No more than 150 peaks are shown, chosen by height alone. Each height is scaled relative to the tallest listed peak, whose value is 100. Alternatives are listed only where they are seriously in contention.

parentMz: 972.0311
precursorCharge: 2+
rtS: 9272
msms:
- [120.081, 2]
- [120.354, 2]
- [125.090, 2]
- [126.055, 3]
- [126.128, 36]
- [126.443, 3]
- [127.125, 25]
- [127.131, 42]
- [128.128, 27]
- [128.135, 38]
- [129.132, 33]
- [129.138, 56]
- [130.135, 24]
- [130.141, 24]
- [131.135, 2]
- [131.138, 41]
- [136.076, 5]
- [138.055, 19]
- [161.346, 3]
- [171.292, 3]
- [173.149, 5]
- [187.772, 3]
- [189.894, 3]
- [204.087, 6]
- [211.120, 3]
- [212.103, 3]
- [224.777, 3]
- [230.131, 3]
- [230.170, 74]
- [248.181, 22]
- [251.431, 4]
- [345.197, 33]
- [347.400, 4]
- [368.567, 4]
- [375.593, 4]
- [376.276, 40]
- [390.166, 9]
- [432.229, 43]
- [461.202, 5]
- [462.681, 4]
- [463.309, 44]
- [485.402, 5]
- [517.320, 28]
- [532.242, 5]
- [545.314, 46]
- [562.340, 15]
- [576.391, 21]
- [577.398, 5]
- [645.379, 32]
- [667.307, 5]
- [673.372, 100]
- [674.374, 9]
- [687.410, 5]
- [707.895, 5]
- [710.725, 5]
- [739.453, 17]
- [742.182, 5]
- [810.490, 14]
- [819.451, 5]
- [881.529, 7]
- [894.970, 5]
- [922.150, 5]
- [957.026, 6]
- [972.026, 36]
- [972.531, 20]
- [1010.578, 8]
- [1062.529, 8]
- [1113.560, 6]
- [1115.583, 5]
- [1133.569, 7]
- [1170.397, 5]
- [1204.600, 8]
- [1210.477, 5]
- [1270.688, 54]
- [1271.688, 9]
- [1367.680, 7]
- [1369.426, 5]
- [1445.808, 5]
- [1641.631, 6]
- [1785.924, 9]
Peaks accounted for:
376.276  y1
463.309  y2
576.391  y3
739.453  y4
810.490  y5
881.529  y6
1010.578  y7
1270.688  y9
345.197  b1
432.229  b2
545.314  b3
673.372  b4
1062.529  b7
1133.569  b8
1204.600  b9
1367.680  b10
517.320  a3
645.379  a4
972.026  parent^2+
390.166  PYE internal
461.202  PYEA internal
532.242  PYEAA internal
136.076  immonium Y
230.170  whole tag
126.128  reporter ion
127.125  reporter ion
127.131  reporter ion
128.128  reporter ion
128.135  reporter ion
129.132  reporter ion
129.138  reporter ion
130.135  reporter ion
130.141  reporter ion
131.135  reporter ion
131.138  reporter ion
577.398  y3 isotope
674.374  b4 isotope
972.531  parent^2+ isotope
1271.688  y9 isotope
Ranking: {"(+229.16)-DSLQPYEAAYLSK(+229.16)": "99%"}
Monoisotopic mass: 1942.0453 Da
From protein: Conserved oligomeric Golgi complex subunit 5 (COG5, Q9UP83)
Organism: Homo sapiens
Residues the ladder does not order: P5-Y6

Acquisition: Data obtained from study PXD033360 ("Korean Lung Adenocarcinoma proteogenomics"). Sample from Homo sapiens. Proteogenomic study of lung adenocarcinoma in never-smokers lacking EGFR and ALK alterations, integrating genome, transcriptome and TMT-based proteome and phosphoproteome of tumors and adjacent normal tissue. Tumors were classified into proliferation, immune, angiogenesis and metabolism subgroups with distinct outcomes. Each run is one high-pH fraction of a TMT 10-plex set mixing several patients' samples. Sample details: material: lung tissue; clinical group: never-smoker lung adenocarcinoma without EGFR or ALK alteration; extract: tryptic peptides, high-pH reversed-phase fraction, global proteome; fraction: 13. Digestion enzyme: trypsin. Data were collected with HCD fragmentation on Q Exactive.